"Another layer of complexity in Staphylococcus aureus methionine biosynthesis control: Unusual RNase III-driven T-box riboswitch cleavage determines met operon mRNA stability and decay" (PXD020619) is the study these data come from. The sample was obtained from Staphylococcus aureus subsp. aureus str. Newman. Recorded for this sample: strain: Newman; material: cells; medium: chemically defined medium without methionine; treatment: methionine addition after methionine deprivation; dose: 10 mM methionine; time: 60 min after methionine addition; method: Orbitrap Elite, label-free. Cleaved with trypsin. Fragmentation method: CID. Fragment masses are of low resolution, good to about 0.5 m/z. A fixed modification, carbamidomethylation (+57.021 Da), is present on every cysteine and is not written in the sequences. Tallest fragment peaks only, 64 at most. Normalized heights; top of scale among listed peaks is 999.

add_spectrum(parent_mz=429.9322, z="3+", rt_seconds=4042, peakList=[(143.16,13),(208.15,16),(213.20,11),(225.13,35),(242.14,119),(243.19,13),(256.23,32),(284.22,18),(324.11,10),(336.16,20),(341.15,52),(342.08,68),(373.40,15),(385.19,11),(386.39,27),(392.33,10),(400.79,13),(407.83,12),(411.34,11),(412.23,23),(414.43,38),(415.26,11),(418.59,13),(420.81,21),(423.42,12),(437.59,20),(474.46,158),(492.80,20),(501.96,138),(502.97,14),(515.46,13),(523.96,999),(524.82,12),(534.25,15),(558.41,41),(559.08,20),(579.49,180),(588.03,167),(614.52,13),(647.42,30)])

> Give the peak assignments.
mz,ion
474.46,y8++
523.96,y9++ +V
588.03,y10++ +Q
242.14,b2 +IQ
341.15,b3 +V
225.13,b2-NH3

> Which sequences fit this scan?
IQVFEGVVIKR
Reliability: 99%

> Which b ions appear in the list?
b2 and b3.

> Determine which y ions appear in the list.
y8, y9 and y10.

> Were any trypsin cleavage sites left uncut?
Yes, 1; the enzyme did not cut after K10.